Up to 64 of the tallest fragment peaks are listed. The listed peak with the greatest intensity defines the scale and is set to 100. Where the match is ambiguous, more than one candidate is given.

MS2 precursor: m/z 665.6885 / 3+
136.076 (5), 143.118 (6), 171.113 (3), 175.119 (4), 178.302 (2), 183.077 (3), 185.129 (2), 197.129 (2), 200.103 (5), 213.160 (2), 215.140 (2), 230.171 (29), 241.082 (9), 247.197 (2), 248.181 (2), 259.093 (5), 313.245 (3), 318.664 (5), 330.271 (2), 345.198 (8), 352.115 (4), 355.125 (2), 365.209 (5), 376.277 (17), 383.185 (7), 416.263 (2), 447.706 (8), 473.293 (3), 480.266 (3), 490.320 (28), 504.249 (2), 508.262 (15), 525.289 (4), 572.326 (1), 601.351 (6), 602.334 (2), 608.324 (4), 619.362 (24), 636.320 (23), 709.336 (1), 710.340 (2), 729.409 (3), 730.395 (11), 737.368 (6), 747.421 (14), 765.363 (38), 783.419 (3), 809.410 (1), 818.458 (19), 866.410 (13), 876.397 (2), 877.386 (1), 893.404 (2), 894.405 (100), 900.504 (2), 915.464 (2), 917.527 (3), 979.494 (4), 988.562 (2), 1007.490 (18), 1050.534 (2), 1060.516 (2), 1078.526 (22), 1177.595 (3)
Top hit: (+229.16)-DYQEEIAVAQENK(+229.16), probability 0.99
Modifications: a TMT 6/10/11-plex tag on the N-terminus and a TMT 6/10/11-plex tag on K13
Calculated monoisotopic mass: 1994.0362 Da
Bonds covered: 12 of 12
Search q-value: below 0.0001
Taxon: Mus musculus
Observed mass: 1994.044 Da
Order taken from the database: none
Assigned peaks:
136.076 5 Imm-Y
143.118 6 int(AV-CO)
171.113 3 int(AV)
175.119 4 ?
178.302 2 ?
183.077 3 ?
185.129 2 int(IA)
197.129 2 ?
200.103 5 int(AQ)
213.160 2 ?
215.140 2 ?
230.171 29 intact tag
241.082 9 int(EE-H2O)
247.197 2 ?
248.181 2 ?
259.093 5 int(EE)
313.245 3 ?
318.664 5 ?
330.271 2 ?
345.198 8 b1
352.115 4 ?
355.125 2 ?
365.209 5 y4-H2O++
376.277 17 y1
383.185 7 ?
416.263 2 ?
447.706 8 ?
473.293 3 y2-NH3
480.266 3 a2
490.320 28 y2
504.249 2 ?
508.262 15 b2
525.289 4 ?
572.326 1 ?
601.351 6 y3-H2O
602.334 2 y3-NH3
608.324 4 a3
619.362 24 y3
636.320 23 b3
709.336 1 ?
710.340 2 ?
729.409 3 y4-H2O
730.395 11 y4-NH3
737.368 6 a4
747.421 14 y4
765.363 38 b4
783.419 3 ?
809.410 1 ?
818.458 19 y5
866.410 13 a5
876.397 2 b5-H2O
877.386 1 b5-NH3
893.404 2 ?
894.405 100 b5
900.504 2 y6-NH3
915.464 2 ?
917.527 3 y6
979.494 4 a6
988.562 2 y7
1007.490 18 b6
1050.534 2 a7
1060.516 2 b7-H2O
1078.526 22 b7
1177.595 3 b8

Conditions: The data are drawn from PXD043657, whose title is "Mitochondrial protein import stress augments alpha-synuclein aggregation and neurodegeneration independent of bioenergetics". Species: Mus musculus. Sample details: material: spinal cord, Triton X-100 insoluble fraction; extract: 0.5% Triton X-100 insoluble fraction. Proteolysis was carried out with trypsin. Note that the instrument was Orbitrap Fusion Lumos.